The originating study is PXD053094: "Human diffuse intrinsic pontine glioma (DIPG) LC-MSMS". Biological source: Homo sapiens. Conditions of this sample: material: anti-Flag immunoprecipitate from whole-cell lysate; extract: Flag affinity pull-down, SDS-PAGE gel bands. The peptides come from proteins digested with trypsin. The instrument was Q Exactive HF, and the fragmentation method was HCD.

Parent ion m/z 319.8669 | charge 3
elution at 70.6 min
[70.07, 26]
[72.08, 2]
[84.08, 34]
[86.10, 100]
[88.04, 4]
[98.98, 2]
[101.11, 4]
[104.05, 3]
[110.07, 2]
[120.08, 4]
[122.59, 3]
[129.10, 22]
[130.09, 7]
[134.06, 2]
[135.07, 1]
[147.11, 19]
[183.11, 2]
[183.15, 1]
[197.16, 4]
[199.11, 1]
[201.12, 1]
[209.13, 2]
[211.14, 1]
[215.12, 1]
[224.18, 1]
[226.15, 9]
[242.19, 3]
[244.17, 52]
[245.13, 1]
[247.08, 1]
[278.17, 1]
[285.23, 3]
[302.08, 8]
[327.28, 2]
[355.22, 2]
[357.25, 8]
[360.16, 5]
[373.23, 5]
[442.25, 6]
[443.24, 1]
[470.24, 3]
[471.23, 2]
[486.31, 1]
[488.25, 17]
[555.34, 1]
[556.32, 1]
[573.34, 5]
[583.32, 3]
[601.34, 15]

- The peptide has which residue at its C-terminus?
  The residue is lysine (K).

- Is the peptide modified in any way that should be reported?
  None to report.

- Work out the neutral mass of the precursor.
  It is 956.579 Da, since (m/z − 1.00728) × 3 gives that value.

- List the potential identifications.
  KLMDLLPK, confident

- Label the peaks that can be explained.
  immonium P = 70.07, immonium K-17 = 84.08, immonium L/I = 86.10, immonium D = 88.04, a1 = 101.11, immonium M = 104.05, y2^2 = 122.59, y1-18 = 129.10, y1-17 = 130.09, y1 = 147.11, internal LP-28 = 183.15, internal LP = 211.14, b2-18 = 224.18, y2-18 = 226.15, b2 = 242.19, y2 = 244.17, internal LM = 245.13, internal MD = 247.08, b3-18 = 355.22, y3 = 357.25, internal LMD = 360.16, b3 = 373.23, b4-18 = 470.24, b4-17 = 471.23, b4 = 488.25, a5 = 573.34, b5-18 = 583.32, b5 = 601.34